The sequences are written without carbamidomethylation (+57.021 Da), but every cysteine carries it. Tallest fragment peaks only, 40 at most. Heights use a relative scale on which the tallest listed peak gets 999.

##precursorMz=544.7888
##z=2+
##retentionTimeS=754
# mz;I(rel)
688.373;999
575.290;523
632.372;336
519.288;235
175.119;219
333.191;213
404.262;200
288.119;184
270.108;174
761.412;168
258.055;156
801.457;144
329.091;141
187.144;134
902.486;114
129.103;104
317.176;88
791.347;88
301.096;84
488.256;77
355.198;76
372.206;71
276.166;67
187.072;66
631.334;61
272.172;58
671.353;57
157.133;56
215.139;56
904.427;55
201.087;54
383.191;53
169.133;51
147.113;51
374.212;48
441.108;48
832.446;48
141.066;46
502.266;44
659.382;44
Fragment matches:
mz,ion
175.119,y1
187.072,b2
187.144,internal TI-CO
215.139,internal TI
270.108,b3-H2O
288.119,b3
374.212,y3
383.191,b4-H2O
488.256,y4
575.290,y5
671.353,y6-NH3
688.373,y6
801.457,y7
Candidate sequences: {"ADTILSNQAR": "99%"}
Theoretical neutral mass: 1087.5622 Da
Error: +0.8 ppm
Intensity explained: 50%
Cleavages seen: 7 of 9
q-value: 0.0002
Protein: Protein ERGIC-53 (550798, A0A7M7LRS3)
Location: 410-419
Precursor neutral mass: 1087.563 Da

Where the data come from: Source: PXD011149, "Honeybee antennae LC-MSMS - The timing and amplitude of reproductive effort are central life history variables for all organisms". Origin (species): Apis mellifera. The peptides come from proteins digested with trypsin. The spectra were recorded on Q Exactive.